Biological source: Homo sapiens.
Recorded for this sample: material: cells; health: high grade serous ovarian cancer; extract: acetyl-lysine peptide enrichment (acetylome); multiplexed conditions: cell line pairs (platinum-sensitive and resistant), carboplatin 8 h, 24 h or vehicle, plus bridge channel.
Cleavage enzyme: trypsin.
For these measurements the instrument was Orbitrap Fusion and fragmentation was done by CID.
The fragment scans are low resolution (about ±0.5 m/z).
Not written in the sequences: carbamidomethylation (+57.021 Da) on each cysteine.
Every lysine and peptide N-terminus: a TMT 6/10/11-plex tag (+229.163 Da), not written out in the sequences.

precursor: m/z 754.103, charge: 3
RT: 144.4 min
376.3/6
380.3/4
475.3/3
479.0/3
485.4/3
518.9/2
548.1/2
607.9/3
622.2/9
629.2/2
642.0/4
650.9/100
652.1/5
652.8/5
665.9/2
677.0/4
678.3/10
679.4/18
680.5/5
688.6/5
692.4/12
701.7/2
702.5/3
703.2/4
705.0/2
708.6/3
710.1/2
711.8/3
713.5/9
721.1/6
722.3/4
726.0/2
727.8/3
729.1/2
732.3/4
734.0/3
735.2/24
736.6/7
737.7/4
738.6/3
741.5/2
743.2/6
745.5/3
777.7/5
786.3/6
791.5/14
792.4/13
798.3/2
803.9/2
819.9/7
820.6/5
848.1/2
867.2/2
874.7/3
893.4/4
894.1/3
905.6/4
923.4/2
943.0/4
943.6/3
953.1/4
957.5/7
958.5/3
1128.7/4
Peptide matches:
1. NFSEIHPGMLLIGFVK (almost certain)
PTMs: only the fixed ones
Monoisotopic mass: 2259.2855 Da
Cleavages seen: 6 of 15
Precursor neutral mass: 2259.287 Da
Order not fixed by the main ion series: N1-H6, P7-L10, G13-F14
Peaks accounted for:
376.3/6 (y1)
380.3/4 (?)
475.3/3 (y2)
479.0/3 (?)
485.4/3 (?)
518.9/2 (?)
548.1/2 (?)
607.9/3 (?)
622.2/9 (y3 or b9++)
629.2/2 (?)
642.0/4 (?)
650.9/100 (?)
652.1/5 (?)
652.8/5 (?)
665.9/2 (?)
677.0/4 (?)
678.3/10 (b10++)
679.4/18 (y4)
680.5/5 (y4 isotope)
688.6/5 (?)
692.4/12 (?)
701.7/2 (?)
702.5/3 (?)
703.2/4 (?)
705.0/2 (?)
708.6/3 (?)
710.1/2 (?)
711.8/3 (?)
713.5/9 (?)
721.1/6 (?)
722.3/4 (?)
726.0/2 (?)
727.8/3 (?)
729.1/2 (?)
732.3/4 (?)
734.0/3 (?)
735.2/24 (b11++)
736.6/7 (?)
737.7/4 (?)
738.6/3 (?)
741.5/2 (?)
743.2/6 (?)
745.5/3 (?)
777.7/5 (?)
786.3/6 (?)
791.5/14 (b12++)
792.4/13 (?)
798.3/2 (?)
803.9/2 (?)
819.9/7 (?)
820.6/5 (?)
848.1/2 (?)
867.2/2 (?)
874.7/3 (?)
893.4/4 (?)
894.1/3 (?)
905.6/4 (y6)
923.4/2 (?)
943.0/4 (?)
943.6/3 (?)
953.1/4 (?)
957.5/7 (b6)
958.5/3 (b6 isotope)
1128.7/4 (?)